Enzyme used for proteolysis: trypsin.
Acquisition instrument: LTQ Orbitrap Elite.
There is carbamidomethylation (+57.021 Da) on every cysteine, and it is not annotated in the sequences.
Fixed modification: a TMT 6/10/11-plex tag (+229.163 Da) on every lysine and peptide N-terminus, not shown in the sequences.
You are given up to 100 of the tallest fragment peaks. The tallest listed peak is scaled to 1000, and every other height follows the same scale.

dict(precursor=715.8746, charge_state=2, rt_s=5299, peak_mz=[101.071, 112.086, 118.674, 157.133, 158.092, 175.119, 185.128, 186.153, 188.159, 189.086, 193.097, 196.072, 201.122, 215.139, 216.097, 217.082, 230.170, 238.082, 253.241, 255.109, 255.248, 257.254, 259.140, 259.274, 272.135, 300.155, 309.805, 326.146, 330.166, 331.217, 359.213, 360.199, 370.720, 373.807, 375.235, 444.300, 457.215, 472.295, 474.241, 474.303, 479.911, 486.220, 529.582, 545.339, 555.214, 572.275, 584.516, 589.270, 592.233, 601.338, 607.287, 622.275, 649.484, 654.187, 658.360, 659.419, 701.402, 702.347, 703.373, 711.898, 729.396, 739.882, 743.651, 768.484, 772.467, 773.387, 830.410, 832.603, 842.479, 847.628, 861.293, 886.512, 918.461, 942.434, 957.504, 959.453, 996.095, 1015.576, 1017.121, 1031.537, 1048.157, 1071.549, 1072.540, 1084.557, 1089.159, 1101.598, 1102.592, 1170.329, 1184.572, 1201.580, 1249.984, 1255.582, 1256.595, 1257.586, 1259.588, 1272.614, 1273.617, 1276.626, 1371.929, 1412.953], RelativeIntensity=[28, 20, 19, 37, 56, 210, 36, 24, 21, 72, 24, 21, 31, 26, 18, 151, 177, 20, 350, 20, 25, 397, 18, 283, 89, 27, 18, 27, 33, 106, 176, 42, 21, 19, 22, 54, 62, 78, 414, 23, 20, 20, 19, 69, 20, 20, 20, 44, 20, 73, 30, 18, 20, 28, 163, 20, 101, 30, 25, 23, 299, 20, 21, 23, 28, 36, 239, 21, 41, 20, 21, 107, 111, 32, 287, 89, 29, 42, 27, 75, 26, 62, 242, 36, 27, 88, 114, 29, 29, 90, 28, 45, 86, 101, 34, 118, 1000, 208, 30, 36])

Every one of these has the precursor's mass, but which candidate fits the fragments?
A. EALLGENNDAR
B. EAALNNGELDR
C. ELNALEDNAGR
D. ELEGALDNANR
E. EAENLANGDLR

ELEGALDNANR, option D.

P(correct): 0.99
Fragment assignments:
| m/z | ion |
|---|---|
| 474.24 | y4 |
| 729.40 | b5 |
| 957.50 | b7 |
| 1072.54 | y10 |
| 830.41 | y8 |
| 175.12 | y1 |
| 230.17 | tag ion |
| 359.21 | b1 |
| 658.36 | b4 |
| 331.22 | a1 |
| 701.40 | a5 |
| 272.14 | y2-NH3 |
| 959.45 | y9 |
| 472.30 | b2 |
| 601.34 | b3 |
| 1071.55 | b8 |
| 457.22 | y4-NH3 |
| 158.09 | y1-NH3 |
| 444.30 | a2 |
| 589.27 | y5 |
| 360.20 | y3 |
| 842.48 | b6 |
| 773.39 | y7 |
| 942.43 | y9-NH3 |
| 702.35 | y6 |
| 300.16 | int(LEG) |
| 112.09 | imm. R-NH3 |